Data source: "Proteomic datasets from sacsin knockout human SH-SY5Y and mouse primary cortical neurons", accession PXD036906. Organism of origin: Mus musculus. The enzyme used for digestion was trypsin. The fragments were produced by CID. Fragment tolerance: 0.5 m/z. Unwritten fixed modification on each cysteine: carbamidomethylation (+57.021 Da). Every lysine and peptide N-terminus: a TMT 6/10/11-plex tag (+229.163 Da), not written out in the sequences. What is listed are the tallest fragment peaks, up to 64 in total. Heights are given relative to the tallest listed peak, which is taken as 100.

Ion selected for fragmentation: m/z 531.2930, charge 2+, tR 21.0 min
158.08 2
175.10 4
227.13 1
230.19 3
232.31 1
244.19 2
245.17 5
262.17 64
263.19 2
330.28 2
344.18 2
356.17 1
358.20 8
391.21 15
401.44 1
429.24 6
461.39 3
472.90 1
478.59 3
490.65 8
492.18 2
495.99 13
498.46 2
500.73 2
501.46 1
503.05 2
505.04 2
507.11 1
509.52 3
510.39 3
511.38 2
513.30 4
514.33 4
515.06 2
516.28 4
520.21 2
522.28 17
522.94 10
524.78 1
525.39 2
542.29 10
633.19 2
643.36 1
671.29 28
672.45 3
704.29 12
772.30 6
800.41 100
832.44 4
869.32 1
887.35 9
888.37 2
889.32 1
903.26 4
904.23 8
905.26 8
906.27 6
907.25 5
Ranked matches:
#1 QAIEESR (0.99)
Modified residues: only the fixed ones
Molecular formula: C41[13C]4H77N12[15N]O16
Share of listed intensity explained: 69%
Bonds covered: 6 of 6
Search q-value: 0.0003
Source protein: OTU domain-containing protein 4 (Otud4, B2RRE7)
Protein positions: 450-456
Peaks accounted for: 158.08 y(1)-NH3; 175.10 y(1); 245.17 y(2)-NH3; 262.17 y(2); 358.20 b(1); 391.21 y(3); 429.24 b(2); 514.33 a(3); 520.21 y(4); 522.28 p-H2O++; 525.39 b(3)-NH3; 542.29 b(3); 671.29 b(4); 672.45 b(4) M+1; 704.29 y(6); 800.41 b(5); 887.35 b(6); 888.37 b(6) M+1